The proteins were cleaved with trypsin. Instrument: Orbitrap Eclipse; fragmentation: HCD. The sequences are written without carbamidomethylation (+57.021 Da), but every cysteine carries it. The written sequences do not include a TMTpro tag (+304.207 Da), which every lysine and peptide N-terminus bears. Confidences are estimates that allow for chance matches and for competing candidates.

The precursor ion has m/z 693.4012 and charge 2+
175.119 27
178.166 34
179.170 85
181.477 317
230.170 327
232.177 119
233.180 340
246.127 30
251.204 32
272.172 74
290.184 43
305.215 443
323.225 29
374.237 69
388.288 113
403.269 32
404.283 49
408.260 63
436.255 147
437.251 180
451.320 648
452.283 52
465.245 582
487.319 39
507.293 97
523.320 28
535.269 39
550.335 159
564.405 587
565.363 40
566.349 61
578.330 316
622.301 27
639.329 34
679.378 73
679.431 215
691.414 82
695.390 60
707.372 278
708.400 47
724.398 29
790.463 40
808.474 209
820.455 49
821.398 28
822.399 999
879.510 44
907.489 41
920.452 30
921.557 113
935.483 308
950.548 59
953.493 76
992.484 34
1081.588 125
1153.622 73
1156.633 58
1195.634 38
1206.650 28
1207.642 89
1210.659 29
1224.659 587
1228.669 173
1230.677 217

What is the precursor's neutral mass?
That works out to 1384.788 Da: (m/z − 1.00728) × 2.

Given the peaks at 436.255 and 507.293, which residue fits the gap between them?
A difference of 71.038 is observed; it matches alanine (A), residue mass 71.037.

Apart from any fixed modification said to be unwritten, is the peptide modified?
Modifications to report: none.

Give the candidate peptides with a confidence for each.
{"MAALEDK": "high"}

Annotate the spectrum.
mz,ion
305.22,whole tag
408.26,a1
436.26,b1
451.32,y1
507.29,b2
550.34,a3
566.35,y2
578.33,b3
691.41,b4
695.39,y3
790.46,y4-18
808.47,y4
820.46,b5
879.51,y5
907.49,a6
935.48,b6
950.55,y6

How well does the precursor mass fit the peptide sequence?
A theoretical m/z of 693.4013 puts the error at -0.2 ppm.

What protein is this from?
Liprin-alpha-1 (PPFIA1, Q13136, Homo sapiens), residues 470 to 476 (not unique: other genes encoding it, 1).

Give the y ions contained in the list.
y1, y2, y3, y4, y5 and y6.